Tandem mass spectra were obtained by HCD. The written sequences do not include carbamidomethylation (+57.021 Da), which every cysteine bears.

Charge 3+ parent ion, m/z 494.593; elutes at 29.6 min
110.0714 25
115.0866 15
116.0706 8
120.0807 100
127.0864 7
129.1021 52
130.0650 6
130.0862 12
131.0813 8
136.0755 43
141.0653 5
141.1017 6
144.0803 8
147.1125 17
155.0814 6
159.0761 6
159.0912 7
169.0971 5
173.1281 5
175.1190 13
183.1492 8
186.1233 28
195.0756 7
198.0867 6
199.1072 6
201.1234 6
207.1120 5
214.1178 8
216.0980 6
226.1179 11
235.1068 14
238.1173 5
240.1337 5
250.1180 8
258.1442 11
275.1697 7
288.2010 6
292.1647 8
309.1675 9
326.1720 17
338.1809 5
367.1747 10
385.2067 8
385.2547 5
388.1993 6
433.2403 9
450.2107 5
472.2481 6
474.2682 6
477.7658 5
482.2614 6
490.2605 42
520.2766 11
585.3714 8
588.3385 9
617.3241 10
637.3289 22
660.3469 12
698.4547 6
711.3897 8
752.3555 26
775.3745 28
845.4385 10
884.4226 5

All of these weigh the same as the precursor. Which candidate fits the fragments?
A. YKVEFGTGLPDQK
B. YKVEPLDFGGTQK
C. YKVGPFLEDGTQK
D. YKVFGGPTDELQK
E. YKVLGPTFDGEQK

Which one? B, YKVEPLDFGGTQK.

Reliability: 0.99
Labelled peaks: 120.0807 imm F; 129.1021 y1-H2O; 130.0862 y1-NH3; 131.0813 GT-CO internal; 136.0755 imm Y; 141.0653 GT-H2O internal; 147.1125 y1; 159.0761 GT internal; 198.0867 GGT-H2O internal; 216.0980 GGT internal; 258.1442 y2-NH3; 275.1697 y2; 292.1647 b2; 309.1675 b5^2; 326.1720 VEP internal; 433.2403 y4; 472.2481 y5-H2O; 490.2605 y5; 520.2766 b4; 617.3241 b5; 637.3289 y6; 752.3555 y7; 845.4385 b7